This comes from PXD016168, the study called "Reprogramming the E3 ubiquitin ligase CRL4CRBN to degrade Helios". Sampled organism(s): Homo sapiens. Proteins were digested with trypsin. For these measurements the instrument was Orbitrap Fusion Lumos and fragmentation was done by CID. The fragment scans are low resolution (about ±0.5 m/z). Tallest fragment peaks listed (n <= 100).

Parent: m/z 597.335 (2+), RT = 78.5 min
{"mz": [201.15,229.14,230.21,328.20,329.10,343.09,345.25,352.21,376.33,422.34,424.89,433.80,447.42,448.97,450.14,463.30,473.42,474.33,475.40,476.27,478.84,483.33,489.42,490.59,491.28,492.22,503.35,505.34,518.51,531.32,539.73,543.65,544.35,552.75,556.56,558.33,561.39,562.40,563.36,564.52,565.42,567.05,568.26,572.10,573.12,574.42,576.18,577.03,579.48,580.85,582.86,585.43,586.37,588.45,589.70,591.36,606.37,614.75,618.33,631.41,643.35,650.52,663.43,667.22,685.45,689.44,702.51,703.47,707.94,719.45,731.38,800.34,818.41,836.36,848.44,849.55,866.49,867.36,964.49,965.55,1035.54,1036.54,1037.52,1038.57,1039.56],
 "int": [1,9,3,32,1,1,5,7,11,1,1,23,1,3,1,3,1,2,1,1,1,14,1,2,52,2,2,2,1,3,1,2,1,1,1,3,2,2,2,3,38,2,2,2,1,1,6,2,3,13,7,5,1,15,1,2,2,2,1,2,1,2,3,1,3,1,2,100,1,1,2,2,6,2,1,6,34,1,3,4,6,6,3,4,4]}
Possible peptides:
* DIFDDLVK(+229.16) (99%)
PTMs: a TMT 6/10/11-plex tag on K8
Formula: C52[13C]4H89N10[15N]O17
Calculated monoisotopic mass: 1192.6542 Da
Bonds covered: 4 of 7
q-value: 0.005
Protein match: Dynein axonemal heavy chain 8 (DNAH8, Q96JB1)
Protein's organism: Homo sapiens
Measured neutral mass: 1192.655 Da
Assigned peaks: 376.33 is y1, 588.45 is y3, 703.47 is y4, 352.21 is y4(2+), 965.55 is y6, 483.33 is y6(2+), 229.14 is b2, 491.28 is b4, 685.45 is y4-18, 463.30 is a4, 492.22 is b4 isotope